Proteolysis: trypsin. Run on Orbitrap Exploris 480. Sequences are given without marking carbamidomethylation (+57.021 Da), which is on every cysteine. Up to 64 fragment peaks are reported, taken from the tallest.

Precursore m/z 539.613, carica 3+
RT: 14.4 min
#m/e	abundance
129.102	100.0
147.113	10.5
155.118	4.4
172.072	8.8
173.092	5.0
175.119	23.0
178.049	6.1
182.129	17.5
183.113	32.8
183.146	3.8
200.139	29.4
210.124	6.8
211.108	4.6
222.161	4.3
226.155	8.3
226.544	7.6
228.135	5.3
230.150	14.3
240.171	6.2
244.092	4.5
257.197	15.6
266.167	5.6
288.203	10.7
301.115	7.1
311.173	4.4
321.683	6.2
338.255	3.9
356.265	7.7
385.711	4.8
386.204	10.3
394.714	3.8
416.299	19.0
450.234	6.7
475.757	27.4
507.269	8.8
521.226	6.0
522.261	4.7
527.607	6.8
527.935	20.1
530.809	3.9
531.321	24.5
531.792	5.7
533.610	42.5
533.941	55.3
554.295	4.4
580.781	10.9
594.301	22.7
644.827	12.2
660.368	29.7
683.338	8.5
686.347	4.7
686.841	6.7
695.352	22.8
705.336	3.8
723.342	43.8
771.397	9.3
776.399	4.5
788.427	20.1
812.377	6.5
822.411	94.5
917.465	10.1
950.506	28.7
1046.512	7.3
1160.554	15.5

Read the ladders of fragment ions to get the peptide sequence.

Charge 3+ and m/z 539.613 put the neutral mass of the precursor at 1615.817 Da.

y fragments, read from the C-terminus, starting with one water and one proton (19.018):
y1 175.119: +156.101 = R
y2 288.203: +113.084 = L/I
y3 416.299: +128.096 = K
y4 531.321: +115.022 = D
y5 660.368: +129.047 = E
y6 788.427: +128.059 = Q
y7 917.465: +129.038 = E
y8 1046.512: +129.047 = E
y9 1160.554: +114.042 = N
Final y -> MH+: 456.27 = an open gap

From these steps alone: [456.27 Da]NEEQEDKLR. L = Leu or Ile.

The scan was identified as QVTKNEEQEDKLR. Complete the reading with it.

456.27 Da is QVTK, whose residues add up to 456.270.
Its calculated mass is 1615.817 Da, and the precursor gives 1615.817.

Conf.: 99%
Peak annotations: y1+ (175.119), y2+ (288.203), y3+ (416.299), y4+ (531.321), y4++ (266.167), y5+ (660.368), y6+ (788.427), y6++ (394.714), y7+ (917.465), y8+ (1046.512), y9+ (1160.554), y9++ (580.781), y10++ (644.827), y11++ (695.352), b2+ (228.135), y5-H2O++ (321.683), y6-NH3+ (771.397), y6-H2O++ (385.711), y6-NH3++ (386.204), y7-H2O++ (450.234), y11-H2O++ (686.347), y11-NH3++ (686.841), b2-H2O+ (210.124), b2-NH3+ (211.108), b3-H2O+ (311.173), b5-NH3+ (554.295), b6-NH3+ (683.338), b7-NH3+ (812.377), a2+ (200.139), precursor-H2O+++ (533.610), precursor-NH3+++ (533.941), internal-TK (230.150), internal-NE (244.092)
Apparently also in the isolation window: KKVESGAFGR [z=2] - b2+ (257.197), b3+ (356.265), y5+ (507.269), y6+ (594.301), y7+ (723.342), y8+ (822.411), y9+ (950.506)